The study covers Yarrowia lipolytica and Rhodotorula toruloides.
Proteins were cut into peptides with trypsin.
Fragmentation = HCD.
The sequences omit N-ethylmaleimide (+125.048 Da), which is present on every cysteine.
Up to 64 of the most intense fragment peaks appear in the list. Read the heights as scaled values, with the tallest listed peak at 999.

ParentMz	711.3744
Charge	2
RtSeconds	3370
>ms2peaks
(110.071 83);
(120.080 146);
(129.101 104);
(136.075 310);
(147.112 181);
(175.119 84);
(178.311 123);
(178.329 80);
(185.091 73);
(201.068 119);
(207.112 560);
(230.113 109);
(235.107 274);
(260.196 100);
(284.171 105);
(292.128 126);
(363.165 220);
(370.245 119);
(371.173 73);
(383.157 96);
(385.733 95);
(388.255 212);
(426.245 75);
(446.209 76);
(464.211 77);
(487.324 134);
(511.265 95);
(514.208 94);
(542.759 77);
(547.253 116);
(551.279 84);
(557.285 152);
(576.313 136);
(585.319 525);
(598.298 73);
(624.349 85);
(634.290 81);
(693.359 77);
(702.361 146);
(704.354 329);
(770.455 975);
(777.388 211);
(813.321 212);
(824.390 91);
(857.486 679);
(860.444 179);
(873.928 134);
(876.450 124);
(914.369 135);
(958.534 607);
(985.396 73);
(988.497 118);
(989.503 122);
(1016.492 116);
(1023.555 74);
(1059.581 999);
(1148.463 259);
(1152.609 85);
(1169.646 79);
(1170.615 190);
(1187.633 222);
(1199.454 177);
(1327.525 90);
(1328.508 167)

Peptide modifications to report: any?
No, none.

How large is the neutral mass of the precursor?
1420.734 Da, i.e. (m/z − 1.00728) × 2.

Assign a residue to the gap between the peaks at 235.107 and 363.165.
The peaks are 128.058 apart, matching glutamine (Q) with residue mass 128.059.

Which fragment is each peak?
129.101: y1-H2O | 136.075: imm(Y) | 147.112: y1 | 185.091: int. SP | 207.112: a2 | 230.113: int. QT | 235.107: b2 | 260.196: y2 | 292.128: int. YQ | 363.165: b3 | 370.245: y3-H2O | 371.173: int. SPW | 385.733: y6++ | 388.255: y3 | 464.211: b4 | 487.324: y4 | 511.265: int. PWVQ | 547.253: b5-H2O | 585.319: y10-H2O++ | 624.349: int. PWVQI | 702.361: precursor-H2O++ | 770.455: y6 | 857.486: y7 | 958.534: y8 | 1016.492: b9-H2O | 1059.581: y9 | 1170.615: y10-NH3 | 1187.633: y10

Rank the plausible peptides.
AYQTTSPWVQIK 99%